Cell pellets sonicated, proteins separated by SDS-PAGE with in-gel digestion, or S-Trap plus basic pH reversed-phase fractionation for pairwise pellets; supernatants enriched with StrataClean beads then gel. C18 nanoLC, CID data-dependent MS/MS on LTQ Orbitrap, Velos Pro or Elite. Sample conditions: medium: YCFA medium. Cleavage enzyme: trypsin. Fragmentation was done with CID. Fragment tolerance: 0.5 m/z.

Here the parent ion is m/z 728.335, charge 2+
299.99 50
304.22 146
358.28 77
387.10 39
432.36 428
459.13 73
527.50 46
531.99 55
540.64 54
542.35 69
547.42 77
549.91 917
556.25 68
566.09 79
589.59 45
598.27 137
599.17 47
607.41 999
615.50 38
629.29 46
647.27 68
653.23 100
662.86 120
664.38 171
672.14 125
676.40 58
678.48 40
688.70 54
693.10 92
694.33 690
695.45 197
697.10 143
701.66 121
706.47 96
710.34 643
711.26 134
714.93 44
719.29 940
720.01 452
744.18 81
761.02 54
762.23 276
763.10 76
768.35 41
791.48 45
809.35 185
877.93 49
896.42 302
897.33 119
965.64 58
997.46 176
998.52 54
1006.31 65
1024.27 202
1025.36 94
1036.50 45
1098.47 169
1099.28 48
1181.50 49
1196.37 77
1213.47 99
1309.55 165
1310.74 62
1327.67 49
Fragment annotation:
- 607.41: y10++
- 719.29: prec-H2O++
- 549.91: y9++
- 694.33: y5+
- 432.36: y3+
- 896.42: y7+
- 762.23: b7+
- 1024.27: b9+
- 695.45: y5+ iso1
- 809.35: y6+
- 997.46: y8+
- 1098.47: y9+
- 1309.55: b11+
- 598.27: y10-H2O++
- 662.86: y11-H2O++
- 897.33: y7+ iso1
- 1213.47: y10+
- 1025.36: b9+ iso1
- 358.28: b3+
- 763.10: b7+ iso1
- 459.13: b4+
- 542.35: b5-H2O+
- 647.27: b6+
- 1006.31: b9-H2O+
- 1310.74: b11+ iso1
- 676.40: y5-H2O+
- 998.52: y8+ iso1
- 1099.28: y9+ iso1
- 629.29: b6-H2O+
- 791.48: y6-H2O+
Proposed peptide: IEDTTSDFDREK
Certainty: confident, 99%
Chemical formula: C60H94N16O26
Calculated monoisotopic mass: 1454.6525 Da
Share of listed intensity explained: 67%
Source protein: Chaperonin GroEL (groEL, A0A1M5YVS5)
Location: 351-362
Protein's organism: Butyrivibrio fibrisolvens
Precursor neutral mass: 1454.655 Da
Stretches of unproven order: I1-E2, F8-D9, R10-E11